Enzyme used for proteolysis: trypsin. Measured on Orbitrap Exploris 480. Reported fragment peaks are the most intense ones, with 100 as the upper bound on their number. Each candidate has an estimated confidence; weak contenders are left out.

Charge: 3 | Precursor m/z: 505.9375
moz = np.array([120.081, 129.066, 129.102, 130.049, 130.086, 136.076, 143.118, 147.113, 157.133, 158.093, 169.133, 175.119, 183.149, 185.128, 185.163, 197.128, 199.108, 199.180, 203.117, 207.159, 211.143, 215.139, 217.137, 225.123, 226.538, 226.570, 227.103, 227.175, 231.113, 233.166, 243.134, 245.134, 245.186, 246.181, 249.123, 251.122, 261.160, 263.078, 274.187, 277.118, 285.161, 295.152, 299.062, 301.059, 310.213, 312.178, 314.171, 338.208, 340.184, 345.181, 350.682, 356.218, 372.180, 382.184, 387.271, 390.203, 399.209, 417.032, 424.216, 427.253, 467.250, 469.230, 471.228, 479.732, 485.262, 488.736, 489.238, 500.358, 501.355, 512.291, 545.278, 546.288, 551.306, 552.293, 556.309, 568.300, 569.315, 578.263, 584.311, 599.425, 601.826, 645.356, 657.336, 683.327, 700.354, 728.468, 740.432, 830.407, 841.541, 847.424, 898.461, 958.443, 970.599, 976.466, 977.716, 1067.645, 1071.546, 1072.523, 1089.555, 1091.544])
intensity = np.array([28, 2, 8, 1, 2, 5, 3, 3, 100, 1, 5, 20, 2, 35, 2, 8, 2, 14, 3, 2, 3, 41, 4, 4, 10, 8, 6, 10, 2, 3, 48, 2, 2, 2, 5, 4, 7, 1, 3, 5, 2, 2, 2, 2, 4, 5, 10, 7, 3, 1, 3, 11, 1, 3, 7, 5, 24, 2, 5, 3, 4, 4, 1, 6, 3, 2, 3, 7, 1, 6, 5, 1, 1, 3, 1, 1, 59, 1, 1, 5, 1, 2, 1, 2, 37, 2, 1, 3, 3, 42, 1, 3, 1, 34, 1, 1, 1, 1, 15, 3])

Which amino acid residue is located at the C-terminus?
That is arginine (R).

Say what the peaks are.
175.12: y1; 312.18: y2; 399.21: y3; 512.29: y4; 569.32: y5; 285.16: y5^2; 700.35: y6; 350.68: y6^2; 847.42: y7; 424.22: y7^2; 976.47: y8; 488.74: y8^2; 1089.56: y9; 545.28: y9^2; 601.83: y10^2; 185.13: b2; 314.17: b3; 427.25: b4; 158.09: y1-NH3; 295.15: y2-NH3; 382.18: y3-NH3; 551.31: y5-H2O; 552.29: y5-NH3; 683.33: y6-NH3; 479.73: y8-H2O^2; 1071.55: y9-H2O; 1072.52: y9-NH3; 657.34: y11-H2O^2; 157.13: a2; 199.18: int. LL-CO; 215.14: int. LE-CO; 225.12: int. LE-H2O; 227.18: int. LL; 243.13: int. LE; 249.12: int. EF-CO; 277.12: int. EF; 338.21: int. LEL-H2O; 356.22: int. LEL; 390.20: int. LEF; 485.26: int. ELLE; 120.08: imm F; 489.24: y8^2 13C

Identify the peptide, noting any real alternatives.
  ALELLEFMGISHR (high)

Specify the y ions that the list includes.
y1, y2, y3, y4, y5, y6, y7, y8, y9 and y10.